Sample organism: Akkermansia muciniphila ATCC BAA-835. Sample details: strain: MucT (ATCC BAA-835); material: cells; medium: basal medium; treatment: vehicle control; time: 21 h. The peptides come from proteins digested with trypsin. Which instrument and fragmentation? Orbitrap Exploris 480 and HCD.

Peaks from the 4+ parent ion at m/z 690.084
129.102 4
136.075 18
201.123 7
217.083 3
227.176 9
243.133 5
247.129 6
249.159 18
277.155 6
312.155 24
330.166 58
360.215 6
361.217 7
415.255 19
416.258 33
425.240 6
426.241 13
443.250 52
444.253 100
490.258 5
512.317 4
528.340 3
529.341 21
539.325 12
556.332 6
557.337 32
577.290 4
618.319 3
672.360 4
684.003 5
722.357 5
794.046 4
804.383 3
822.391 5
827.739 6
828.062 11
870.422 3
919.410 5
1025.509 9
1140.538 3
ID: LYTTDNPNVLRMEYKDDATAGNGAK - very likely, 90%
Formula: C117H185N33O42S
Matched intensity: 17%
Cleavages seen: 7 of 24
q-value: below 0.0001
Source protein: Phosphoribosylaminoimidazole-succinocarboxamide synthase (purC, B2UP00)
Location: 12-36
Organism: Akkermansia muciniphila
Residues whose order the peaks leave open: L1-Y2, T4-N6, P7-N8, L10-D16, D17-A18, T19-K25
Peaks accounted for:
ion	m/z
a2	249.159
imm Y	136.075
y19²⁺	1025.509
y2-NH3	201.123
b2	277.155
y23³⁺	827.739
y19³⁺	684.003
b8	919.410
y22³⁺	794.046
y1-H2O	129.102
y16²⁺	870.422
y9	804.383
y7	618.319